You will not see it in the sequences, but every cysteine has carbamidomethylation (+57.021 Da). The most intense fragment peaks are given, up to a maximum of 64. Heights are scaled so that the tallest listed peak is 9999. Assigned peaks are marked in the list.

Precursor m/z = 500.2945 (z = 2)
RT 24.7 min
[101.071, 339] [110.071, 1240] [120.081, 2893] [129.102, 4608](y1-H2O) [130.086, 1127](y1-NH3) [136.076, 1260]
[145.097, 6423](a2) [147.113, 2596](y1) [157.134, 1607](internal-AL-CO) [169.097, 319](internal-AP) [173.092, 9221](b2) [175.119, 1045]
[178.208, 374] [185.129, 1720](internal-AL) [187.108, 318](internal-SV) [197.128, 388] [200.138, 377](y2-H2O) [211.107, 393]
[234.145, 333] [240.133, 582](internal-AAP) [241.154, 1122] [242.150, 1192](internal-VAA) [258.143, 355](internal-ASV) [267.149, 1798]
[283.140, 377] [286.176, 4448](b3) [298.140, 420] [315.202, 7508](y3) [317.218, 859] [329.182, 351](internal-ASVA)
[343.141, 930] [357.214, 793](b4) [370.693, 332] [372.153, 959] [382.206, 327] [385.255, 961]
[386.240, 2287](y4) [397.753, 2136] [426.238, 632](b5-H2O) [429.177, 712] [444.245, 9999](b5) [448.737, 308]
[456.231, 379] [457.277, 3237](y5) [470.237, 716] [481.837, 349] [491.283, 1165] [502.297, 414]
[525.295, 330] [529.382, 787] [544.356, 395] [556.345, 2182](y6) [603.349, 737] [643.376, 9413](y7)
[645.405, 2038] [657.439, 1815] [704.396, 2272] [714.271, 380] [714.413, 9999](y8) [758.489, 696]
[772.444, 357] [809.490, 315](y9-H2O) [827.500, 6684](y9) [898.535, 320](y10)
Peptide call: TALASVAAPAK (secure, 99%)
Modifications: none
Elemental formula: C44H78N12O14
Calculated monoisotopic mass: 998.5760 Da
Bond coverage: 9 of 10
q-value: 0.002
Observed mass: 998.574 Da

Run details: Recorded for this sample: run type: standard; material: synthetic tryptic peptide pool. Tandem mass spectra were obtained on Orbitrap Fusion ETD by means of HCD fragmentation. The peptides are synthetic standards.